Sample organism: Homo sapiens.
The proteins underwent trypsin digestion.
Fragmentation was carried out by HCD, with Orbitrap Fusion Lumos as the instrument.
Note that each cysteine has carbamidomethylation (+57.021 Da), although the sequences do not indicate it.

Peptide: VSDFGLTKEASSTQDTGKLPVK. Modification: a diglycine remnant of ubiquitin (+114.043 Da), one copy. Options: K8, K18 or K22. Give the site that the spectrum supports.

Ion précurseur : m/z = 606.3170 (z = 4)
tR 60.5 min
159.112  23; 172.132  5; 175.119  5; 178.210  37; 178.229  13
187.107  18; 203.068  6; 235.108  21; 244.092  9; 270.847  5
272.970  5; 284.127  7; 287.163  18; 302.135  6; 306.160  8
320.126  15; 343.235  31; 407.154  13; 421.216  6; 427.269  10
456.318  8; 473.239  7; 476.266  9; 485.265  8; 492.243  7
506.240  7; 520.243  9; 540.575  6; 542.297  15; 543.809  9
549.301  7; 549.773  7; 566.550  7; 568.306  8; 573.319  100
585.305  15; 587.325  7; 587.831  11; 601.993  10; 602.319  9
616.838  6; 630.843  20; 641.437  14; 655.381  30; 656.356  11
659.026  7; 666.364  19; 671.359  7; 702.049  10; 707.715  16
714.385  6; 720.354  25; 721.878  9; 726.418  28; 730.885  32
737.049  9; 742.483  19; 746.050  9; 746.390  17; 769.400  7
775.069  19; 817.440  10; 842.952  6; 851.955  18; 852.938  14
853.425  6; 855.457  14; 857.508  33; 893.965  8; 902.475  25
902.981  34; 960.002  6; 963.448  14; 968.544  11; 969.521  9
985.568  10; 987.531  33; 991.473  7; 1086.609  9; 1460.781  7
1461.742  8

The residue carrying it is K8: VSDFGLTK(+114.04)EASSTQDTGKLPVK. Checked against y12(2+) at 630.843, y14(2+) at 730.885 and y8 at 857.508: K8 fits, no fit for K18. Evidence: y3 at 343.235, y14(2+) at 730.885 and y8 at 857.508. Fits K8. Does not fit K22.

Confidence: 0.99
Matched peaks:
159.112 → a2
187.107 → b2
203.068 → SD internal
244.092 → QD internal
284.127 → b3-18
302.135 → b3
320.126 → DFG internal
343.235 → y3
407.154 → SDFG internal
456.318 → y4
473.239 → b8-17(2+)
543.809 → y10(2+)
568.306 → y15(3+)
587.325 → y11(2+)
601.993 → y16(3+)
630.843 → y12(2+)
641.437 → y6
666.364 → y13(2+)
707.715 → y19(3+)
720.354 → b7
721.878 → y14-18(2+)
730.885 → y14(2+)
742.483 → y7
746.050 → y20(3+)
746.390 → y20(3+) iso1
775.069 → y21(3+)
842.952 → y15-18(2+)
851.955 → y15(2+)
857.508 → y8
893.965 → y16-17(2+)
902.475 → y16(2+)
902.981 → y16(2+) iso1
968.544 → y9-17
985.568 → y9
987.531 → y18(2+)
1086.609 → y10
1460.781 → y14